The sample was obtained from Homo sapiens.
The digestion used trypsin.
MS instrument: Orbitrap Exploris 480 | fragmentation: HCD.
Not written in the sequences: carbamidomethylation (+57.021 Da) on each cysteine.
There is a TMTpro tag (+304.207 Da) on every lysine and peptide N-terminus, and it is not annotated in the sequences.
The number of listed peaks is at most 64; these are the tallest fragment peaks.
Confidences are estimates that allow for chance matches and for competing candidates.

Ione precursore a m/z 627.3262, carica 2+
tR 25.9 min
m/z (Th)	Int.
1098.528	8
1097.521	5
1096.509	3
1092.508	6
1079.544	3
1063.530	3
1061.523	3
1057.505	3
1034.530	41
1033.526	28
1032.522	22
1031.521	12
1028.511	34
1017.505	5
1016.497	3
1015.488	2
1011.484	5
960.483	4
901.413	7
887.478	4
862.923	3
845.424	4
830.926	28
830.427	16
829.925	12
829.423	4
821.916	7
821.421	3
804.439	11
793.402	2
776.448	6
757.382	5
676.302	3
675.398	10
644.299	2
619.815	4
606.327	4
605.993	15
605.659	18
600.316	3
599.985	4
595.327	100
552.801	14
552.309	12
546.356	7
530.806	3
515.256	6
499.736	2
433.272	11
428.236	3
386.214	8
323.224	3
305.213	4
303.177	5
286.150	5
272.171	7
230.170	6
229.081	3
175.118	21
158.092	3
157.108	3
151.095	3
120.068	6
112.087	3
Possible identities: {"QIEEM(+15.99)QR": "90%"}
Modifications: oxidation on M5
Molecular formula: C45[13C]7H89N13[15N]2O18S
Theoretical neutral mass: 1252.6406 Da
Bond coverage: 6 of 6
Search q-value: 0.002
From protein: Exostosin-2 (EXT2, Q93063)
Position in protein: 384-390
Measured neutral mass: 1252.638 Da
Fragment annotation:
ion	m/z
immonium R-NH3	112.087
y1-H2O+	157.108
y1-NH3+	158.092
y1+	175.118
y2-NH3+	286.150
y2+	303.177
cleaved tag	305.213
y3-CH4SO+	386.214
b1+	433.272
y4-CH4SO+	515.256
b2+	546.356
precursor-CH4SO++	595.327
y5-CH4SO+	644.299
b3+	675.398
y6-CH4SO+	757.382
a4+	776.448
b4+	804.439
b5-CH4SO+	887.478
b6-H2O+	1061.523